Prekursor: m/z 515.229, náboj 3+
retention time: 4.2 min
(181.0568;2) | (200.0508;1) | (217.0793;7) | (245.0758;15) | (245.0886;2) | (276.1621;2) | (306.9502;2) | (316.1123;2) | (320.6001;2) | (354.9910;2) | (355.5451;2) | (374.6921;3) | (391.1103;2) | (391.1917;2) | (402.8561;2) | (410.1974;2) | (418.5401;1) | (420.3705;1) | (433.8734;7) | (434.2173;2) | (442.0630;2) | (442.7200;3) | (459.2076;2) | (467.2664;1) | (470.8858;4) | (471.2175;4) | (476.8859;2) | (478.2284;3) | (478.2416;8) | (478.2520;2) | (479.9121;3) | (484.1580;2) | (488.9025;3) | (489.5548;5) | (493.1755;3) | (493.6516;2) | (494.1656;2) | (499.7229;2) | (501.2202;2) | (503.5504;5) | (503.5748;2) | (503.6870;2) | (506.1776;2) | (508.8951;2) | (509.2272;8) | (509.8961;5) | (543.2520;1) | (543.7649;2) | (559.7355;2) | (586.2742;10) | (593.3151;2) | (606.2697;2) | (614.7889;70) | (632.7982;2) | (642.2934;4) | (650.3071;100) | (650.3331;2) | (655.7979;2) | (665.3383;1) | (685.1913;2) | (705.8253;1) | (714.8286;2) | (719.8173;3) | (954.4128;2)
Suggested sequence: DEAGSEAHREGETR (99%)
Formula: C59H94N22O27 | Backbone bonds with an ion: 7 of 13 | Protein: Fibrinogen alpha chain (Fga, E9PV24) | Residues: 527-540 | Organism: Mus musculus | Order not shown by the fragments: S5-E6, H8-E12, T13-R14
Assignments:
  217.0793 a2
  245.0758 b2
  276.1621 y2
  316.1123 b3
  433.8734 y12^3
  442.7200 y7^2
  476.8859 y13^3
  478.2416 y8^2
  509.2272 precursor-H2O^3
  586.2742 y10^2
  606.2697 y11-NH3^2
  614.7889 y11^2
  650.3071 y12^2
  705.8253 y13-H2O^2
  714.8286 y13^2

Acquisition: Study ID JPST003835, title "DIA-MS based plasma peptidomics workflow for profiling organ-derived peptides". The sample is from Mus musculus. Conditions of this sample: material: plasma; extract: endogenous peptide extract. Data were acquired on peptides that had not been treated with a protease. Instrument | timsTOF HT.